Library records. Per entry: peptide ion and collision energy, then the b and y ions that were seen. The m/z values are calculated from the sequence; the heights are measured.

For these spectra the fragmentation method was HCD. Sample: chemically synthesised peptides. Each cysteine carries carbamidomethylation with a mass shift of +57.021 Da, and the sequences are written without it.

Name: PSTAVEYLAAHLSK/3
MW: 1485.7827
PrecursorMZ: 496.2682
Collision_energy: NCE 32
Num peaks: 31
147.113 100 y(1)
185.092 100 b(2)
234.145 120 y(2)
242.648 40 y(4)++
278.166 60 y(5)++
286.140 80 b(3)
313.685 100 y(6)++
347.229 140 y(3)
357.177 280 b(4)
370.227 90 y(7)++
451.758 60 y(8)++
456.245 250 b(5)
484.288 250 y(4)
516.280 20 y(9)++
555.325 360 y(5)
565.814 40 y(10)++
570.788 10 b(11)++
585.288 519 b(6)
601.332 30 y(11)++
626.362 999 y(6)
651.856 40 y(12)++
695.372 50 y(13)++
739.446 390 y(7)
748.351 290 b(7)
861.435 30 b(8)
902.509 220 y(8)
932.472 10 b(9)
1003.509 10 b(10)
1031.552 160 y(9)
1130.620 40 y(10)
1201.658 30 y(11)

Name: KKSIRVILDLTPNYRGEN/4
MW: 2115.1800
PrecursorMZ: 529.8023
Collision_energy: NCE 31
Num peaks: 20
129.102 190 b(2)++
133.061 130 y(1)
257.197 30 b(2)
351.897 30 b(9)+++
413.287 40 b(7)++
423.275 50 b(11)+++
425.196 999 y(7)++
469.829 60 b(8)++
475.226 40 y(4)
475.720 30 y(8)++
527.343 729 b(9)++
583.885 909 b(10)++
613.414 30 b(5)
634.408 380 b(11)++
638.289 130 y(5)
662.049 20 b(17)+++
752.332 150 y(6)
849.385 380 y(7)
1053.678 40 b(9)
1166.762 10 b(10)

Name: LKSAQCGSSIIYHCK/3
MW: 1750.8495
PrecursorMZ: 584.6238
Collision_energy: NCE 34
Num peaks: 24
147.113 679 y(1)
242.186 190 b(2)
304.136 70 y(4)++
307.143 719 y(2)
329.218 60 b(3)
360.679 80 y(5)++
417.221 100 y(6)++
444.202 699 y(3)
460.737 60 y(7)++
607.266 999 y(4)
676.808 50 y(11)++
712.326 60 y(12)++
720.350 759 y(5)
745.366 120 b(7)
755.842 190 y(13)++
819.890 120 y(14)++
832.398 60 b(8)
833.434 210 y(6)
919.430 290 b(9)
920.466 280 y(7)
1007.498 110 y(8)
1032.514 100 b(10)
1064.519 170 y(9)
1224.550 180 y(10)

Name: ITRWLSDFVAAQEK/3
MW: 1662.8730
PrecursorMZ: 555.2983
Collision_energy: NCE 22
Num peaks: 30
147.113 10 y(1)
215.139 20 b(2)
273.648 30 y(5)++
276.155 20 y(2)
323.182 90 y(6)++
335.705 20 b(5)++
379.221 20 b(6)++
396.716 70 y(7)++
404.214 30 y(3)
436.735 120 b(7)++
454.230 20 y(8)++
475.251 210 y(4)
497.746 10 y(9)++
510.269 230 b(8)++
546.288 999 y(5)
557.319 20 b(4)
559.803 140 b(9)++
595.322 50 b(10)++
645.357 300 y(6)
670.404 50 b(5)
725.378 40 y(12)++
757.436 50 b(6)
759.391 30 b(13)++
775.902 80 y(13)++
792.425 80 y(7)
872.462 160 b(7)
907.452 60 y(8)
994.484 30 y(9)
1019.531 270 b(8)
1118.599 20 b(9)

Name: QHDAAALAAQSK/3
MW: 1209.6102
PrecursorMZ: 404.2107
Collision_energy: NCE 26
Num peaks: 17
147.113 30 y(1)
234.145 160 y(2)
252.642 50 y(5)++
262.117 10 b(5)++
266.125 30 b(2)
297.635 20 b(6)++
309.184 60 y(6)++
362.203 90 y(3)
381.152 30 b(3)
433.241 460 y(4)
452.189 90 b(4)
504.278 999 y(5)
523.226 260 b(5)
594.263 649 b(6)
617.362 190 y(6)
688.399 60 y(7)
707.347 110 b(7)